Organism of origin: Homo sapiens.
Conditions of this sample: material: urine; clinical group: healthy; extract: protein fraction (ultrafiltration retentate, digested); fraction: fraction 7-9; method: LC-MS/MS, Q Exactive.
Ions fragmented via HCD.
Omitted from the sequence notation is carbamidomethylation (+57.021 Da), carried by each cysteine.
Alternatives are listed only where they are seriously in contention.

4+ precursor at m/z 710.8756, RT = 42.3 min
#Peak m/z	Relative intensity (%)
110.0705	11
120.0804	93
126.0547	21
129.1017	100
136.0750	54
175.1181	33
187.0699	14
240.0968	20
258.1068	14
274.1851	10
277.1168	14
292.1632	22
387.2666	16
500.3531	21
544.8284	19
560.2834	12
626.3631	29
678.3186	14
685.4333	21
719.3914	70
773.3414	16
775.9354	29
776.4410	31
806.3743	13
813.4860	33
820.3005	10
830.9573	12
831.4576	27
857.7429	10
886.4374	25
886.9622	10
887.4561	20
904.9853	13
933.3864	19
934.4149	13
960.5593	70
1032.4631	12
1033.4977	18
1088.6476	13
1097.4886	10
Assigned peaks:
175.12 → y1 +R
274.19 → y2 +V
387.27 → y3 +L
500.35 → y4 +L
685.43 → y6 +NA
813.49 → y7 +Q
960.56 → y8 +F
1088.65 → y9 +K
544.83 → y9²⁺
626.36 → y10²⁺ +Y
719.39 → y12²⁺ +GE
775.94 → y13²⁺ +L
886.44 → b7
1033.50 → b8 +F
830.96 → y14-H2O²⁺
831.46 → y14-NH3²⁺
187.07 → internal-GE
240.10 → internal-EQ-H2O
258.11 → internal-EQ
277.12 → internal-FE
292.16 → internal-YK
120.08 → imm F
136.08 → imm Y
776.44 → y13²⁺+i
Peptide: IKQNCELFEQLGEYKFQNALLVR [0.99]
Modifications: only the fixed ones
Chemical formula: C128H202N34O37S
Precursor mass error: +1.5 ppm
Share of listed intensity explained: 70%
Protein match: Albumin (ALB, P02768)
Residues: 412-434
Precursor neutral mass: 2839.473 Da
Order not shown by the fragments: I1-L7, E9-Q10, G12-E13, N18-A19